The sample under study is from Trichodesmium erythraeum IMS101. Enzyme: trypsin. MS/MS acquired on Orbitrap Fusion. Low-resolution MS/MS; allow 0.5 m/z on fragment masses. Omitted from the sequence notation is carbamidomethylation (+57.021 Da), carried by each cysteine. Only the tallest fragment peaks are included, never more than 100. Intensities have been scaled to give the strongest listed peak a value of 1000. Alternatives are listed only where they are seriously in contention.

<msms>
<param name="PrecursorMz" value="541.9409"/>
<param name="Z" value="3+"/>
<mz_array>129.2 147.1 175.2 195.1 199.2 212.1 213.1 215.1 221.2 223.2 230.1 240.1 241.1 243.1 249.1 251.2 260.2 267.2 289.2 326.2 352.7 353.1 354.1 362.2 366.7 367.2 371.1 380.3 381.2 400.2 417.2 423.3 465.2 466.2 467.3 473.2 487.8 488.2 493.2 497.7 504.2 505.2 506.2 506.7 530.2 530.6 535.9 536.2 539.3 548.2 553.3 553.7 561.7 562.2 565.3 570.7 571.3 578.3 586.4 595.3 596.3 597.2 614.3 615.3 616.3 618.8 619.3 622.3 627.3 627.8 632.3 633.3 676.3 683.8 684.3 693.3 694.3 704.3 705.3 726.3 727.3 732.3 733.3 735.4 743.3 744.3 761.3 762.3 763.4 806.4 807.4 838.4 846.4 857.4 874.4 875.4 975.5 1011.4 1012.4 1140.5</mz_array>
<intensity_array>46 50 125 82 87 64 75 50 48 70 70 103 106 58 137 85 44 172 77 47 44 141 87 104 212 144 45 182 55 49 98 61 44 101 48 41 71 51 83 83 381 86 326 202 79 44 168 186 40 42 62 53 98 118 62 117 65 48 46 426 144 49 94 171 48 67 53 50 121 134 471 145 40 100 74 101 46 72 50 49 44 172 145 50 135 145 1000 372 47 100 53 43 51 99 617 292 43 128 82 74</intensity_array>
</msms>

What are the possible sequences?
QELLEHLEQSQNR 0.99

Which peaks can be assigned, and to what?
175.2	y1
289.2	y2
417.2	y3
504.2	y4
632.3	y5
761.3	y6
874.4	y7
1011.4	y8
506.2	y8²⁺
1140.5	y9
570.7	y9²⁺
627.8	y10²⁺
683.8	y11²⁺
371.1	b3
400.2	y3-NH3
614.3	y5-H2O
615.3	y5-NH3
240.1	b2-H2O
241.1	b2-NH3
353.1	b3-H2O
466.2	b4-H2O
732.3	b6-H2O
366.7	b6-H2O²⁺
230.1	a2
595.3	b5-H2O or b10-H2O²⁺
536.2	prec-H2O³⁺
505.2	y4 M+1
616.3	y5-NH3 M+1
633.3	y5 M+1
762.3	y6 M+1
875.4	y7 M+1
1012.4	y8 M+1

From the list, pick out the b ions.
b3.

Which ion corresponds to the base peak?
The peak at m/z 761.3 belongs to y6, i.e. the last 6 residues (EQSQNR), charge 1+.